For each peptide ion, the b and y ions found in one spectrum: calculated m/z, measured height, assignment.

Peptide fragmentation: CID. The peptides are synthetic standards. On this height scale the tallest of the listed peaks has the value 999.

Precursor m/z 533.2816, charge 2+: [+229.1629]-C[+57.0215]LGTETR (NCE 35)
1) '175.119','100' "y1"
2) '276.167','699' "y2"
3) '338.685','10' "y6^2"
4) '390.201','120' "b1"
5) '405.209','20' "y3"
6) '503.285','110' "b2"
7) '506.257','90' "y4"
8) '560.306','100' "b3"
9) '563.278','60' "y5"
10) '661.354','130' "b4"
11) '676.362','90' "y6"
12) '790.397','999' "b5"
13) '891.444','160' "b6"

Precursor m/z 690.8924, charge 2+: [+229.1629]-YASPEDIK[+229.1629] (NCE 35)
1) '376.276','150' "y1"
2) '393.234','190' "b1"
3) '464.271','190' "b2"
4) '489.360','929' "y2"
5) '551.303','340' "b3"
6) '604.387','100' "y3"
7) '648.355','10' "b4"
8) '733.429','20' "y4"
9) '777.398','100' "b5"
10) '830.482','420' "y5"
11) '892.425','999' "b6"
12) '917.514','230' "y6"
13) '988.551','200' "y7"
14) '1005.509','80' "b7"

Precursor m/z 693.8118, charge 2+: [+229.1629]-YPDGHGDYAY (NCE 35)
1) '253.118','10' "y2"
2) '393.234','70' "b1"
3) '400.200','40' "b5^2"
4) '416.182','20' "y3"
5) '428.711','50' "b6^2"
6) '486.225','430' "b7^2"
7) '490.286','20' "b2"
8) '497.699','10' "y9^2"
9) '531.209','30' "y4"
10) '567.756','669' "b8^2"
11) '588.230','20' "y5"
12) '603.275','999' "b9^2"
13) '605.313','270' "b3"
14) '662.335','430' "b4"
15) '725.289','20' "y6"
16) '782.310','120' "y7"
17) '799.394','170' "b5"
18) '856.415','40' "b6"
19) '971.442','90' "b7"
20) '994.390','60' "y9"

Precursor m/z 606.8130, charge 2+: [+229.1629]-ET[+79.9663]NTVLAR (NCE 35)
1) '175.119','60' "y1"
2) '229.658','90' "y4^2"
3) '246.156','60' "y2"
4) '359.240','360' "y3"
5) '458.309','170' "y4"
6) '540.227','270' "b2"
7) '559.356','350' "y5"
8) '654.270','40' "b3"
9) '673.399','999' "y6"
10) '755.317','70' "b4"
11) '854.413','100' "y7"
12) '967.470','120' "b6"
13) '1038.507','100' "b7"

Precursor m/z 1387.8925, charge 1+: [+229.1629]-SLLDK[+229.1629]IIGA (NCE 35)
1) '430.286','10' "b2"
2) '543.370','30' "b3"
3) '658.397','230' "b4"
4) '730.502','350' "y5"
5) '845.529','50' "y6"
6) '958.613','50' "y7"
7) '1015.655','559' "b5"
8) '1071.698','70' "y8"
9) '1128.739','919' "b6"
10) '1241.823','999' "b7"
11) '1298.845','310' "b8"

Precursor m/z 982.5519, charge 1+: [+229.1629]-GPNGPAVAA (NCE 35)
1) '498.287','140' "b3"
2) '555.309','130' "b4"
3) '652.362','30' "b5"
4) '696.367','120' "y8"
5) '723.399','390' "b6"
6) '822.467','999' "b7"
7) '893.504','679' "b8"

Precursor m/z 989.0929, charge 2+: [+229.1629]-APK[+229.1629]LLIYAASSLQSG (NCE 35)
1) '301.207','40' "b1"
2) '398.260','10' "b2"
3) '491.246','80' "y5"
4) '578.278','30' "y6"
5) '629.420','220' "b7^2"
6) '649.315','40' "y7"
7) '664.939','270' "b8^2"
8) '700.458','410' "b9^2"
9) '720.352','40' "y8"
10) '743.974','170' "b10^2"
11) '755.518','60' "b3"
12) '787.490','370' "b11^2"
13) '790.466','40' "y13^2"
14) '838.993','70' "y14^2"
15) '844.032','250' "b12^2"
16) '868.602','140' "b4"
17) '883.416','110' "y9"
18) '908.061','999' "b13^2"
19) '951.577','589' "b14^2"
20) '981.686','50' "b5"
21) '1094.770','250' "b6"
22) '1222.668','10' "y12"
23) '1257.833','140' "b7"
24) '1328.871','150' "b8"
25) '1399.908','130' "b9"
26) '1486.940','40' "b10"
27) '1573.972','20' "b11"
28) '1676.978','30' "y14"
29) '1687.056','40' "b12"

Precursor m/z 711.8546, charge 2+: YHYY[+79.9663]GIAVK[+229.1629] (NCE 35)
1) '301.130','709' "b2"
2) '358.747','20' "y5^2"
3) '376.276','809' "y1"
4) '464.193','320' "b3"
5) '474.686','30' "b7^2"
6) '475.344','310' "y2"
7) '524.220','30' "b8^2"
8) '546.381','649' "y3"
9) '561.794','70' "y7^2"
10) '630.323','549' "y8^2"
11) '659.465','150' "y4"
12) '716.487','80' "y5"
13) '764.244','70' "b5"
14) '877.328','430' "b6"
15) '948.365','290' "b7"
16) '959.516','360' "y6"
17) '1047.434','619' "b8"
18) '1122.580','999' "y7"

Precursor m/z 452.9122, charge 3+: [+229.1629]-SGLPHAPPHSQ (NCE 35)
1) '147.076','40' "y1"
2) '234.108','150' "y2"
3) '283.140','20' "y5^2"
4) '317.202','70' "b1"
5) '361.213','999' "b5^2"
6) '371.167','60' "y3"
7) '374.224','20' "b2"
8) '387.188','40' "y7^2"
9) '396.732','799' "b6^2"
10) '435.714','100' "y8^2"
11) '445.258','130' "b7^2"
12) '468.220','40' "y4"
13) '487.308','549' "b3"
14) '492.257','40' "y9^2"
15) '493.785','110' "b8^2"
16) '520.767','120' "y10^2"
17) '562.314','500' "b9^2"
18) '565.273','619' "y5"
19) '584.361','160' "b4"
20) '605.830','80' "b10^2"
21) '636.310','300' "y6"
22) '721.419','50' "b5"
23) '773.369','30' "y7"
24) '792.457','130' "b6"

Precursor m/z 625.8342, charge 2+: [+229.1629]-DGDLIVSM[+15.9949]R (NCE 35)
1) '345.197','210' "b1"
2) '402.219','20' "b2"
3) '409.186','30' "y3"
4) '508.255','30' "y4"
5) '517.246','999' "b3"
6) '630.330','70' "b4"
7) '734.423','539' "y6"
8) '743.414','250' "b5"
9) '842.482','410' "b6"
10) '906.471','140' "y8"
11) '929.514','90' "b7"
12) '1076.550','60' "b8"